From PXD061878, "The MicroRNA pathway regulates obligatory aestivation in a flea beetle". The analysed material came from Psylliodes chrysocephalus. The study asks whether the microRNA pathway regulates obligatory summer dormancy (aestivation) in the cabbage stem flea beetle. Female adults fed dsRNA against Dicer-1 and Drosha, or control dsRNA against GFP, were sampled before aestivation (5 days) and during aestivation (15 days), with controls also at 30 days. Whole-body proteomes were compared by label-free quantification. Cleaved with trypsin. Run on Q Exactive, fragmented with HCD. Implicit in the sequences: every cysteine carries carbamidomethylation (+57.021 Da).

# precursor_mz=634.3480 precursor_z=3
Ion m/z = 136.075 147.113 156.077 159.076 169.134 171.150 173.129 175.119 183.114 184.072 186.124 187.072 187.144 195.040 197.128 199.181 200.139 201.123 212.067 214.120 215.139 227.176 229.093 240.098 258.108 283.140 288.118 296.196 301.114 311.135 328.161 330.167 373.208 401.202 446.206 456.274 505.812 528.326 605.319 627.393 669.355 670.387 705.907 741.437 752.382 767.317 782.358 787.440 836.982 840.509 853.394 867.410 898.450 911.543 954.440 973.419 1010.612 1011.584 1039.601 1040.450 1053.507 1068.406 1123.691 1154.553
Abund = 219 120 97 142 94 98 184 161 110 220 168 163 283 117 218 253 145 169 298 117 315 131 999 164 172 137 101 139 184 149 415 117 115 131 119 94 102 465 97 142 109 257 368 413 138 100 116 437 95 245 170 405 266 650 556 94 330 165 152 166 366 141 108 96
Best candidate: NNVYASELVAVNVPQKR, 99%
Theoretical neutral mass: 1900.0167 Da
Share of listed intensity explained: 51%
Cleavages seen: 12 of 16
Protein's organism: Psylliodes chrysocephalus
Precursor neutral mass: 1900.022 Da
Order not fixed by the main ion series: S6-E7, P14-K16
Ions assigned: 136.075 (Y immonium), 159.076 (int(AS)), 169.134 (int(VP-CO)), 175.119 (y1), 186.124 (int(NV-CO)), 197.128 (int(VP)), 212.067 (b2-NH3), 214.120 (int(NV)), 229.093 (b2), 288.118 (int(ASE)), 311.135 (b3-NH3), 328.161 (b3), 330.167 (int(SEL)), 401.202 (int(ASEL)), 456.274 (y8++), 505.812 (y9++), 528.326 (y4), 627.393 (y5), 670.387 (y12++), 705.907 (y13++), 741.437 (y6), 787.440 (y14++), 840.509 (y7), 911.543 (y8), 1010.612 (y9), 1123.691 (y10)
Likely co-fragmented peptide: GENVDFSELEK (2+, m/z 633.80): 147.113 (y1), 187.072 (b2), 301.114 (b3), 605.319 (y5), 752.382 (y6), 867.410 (y7)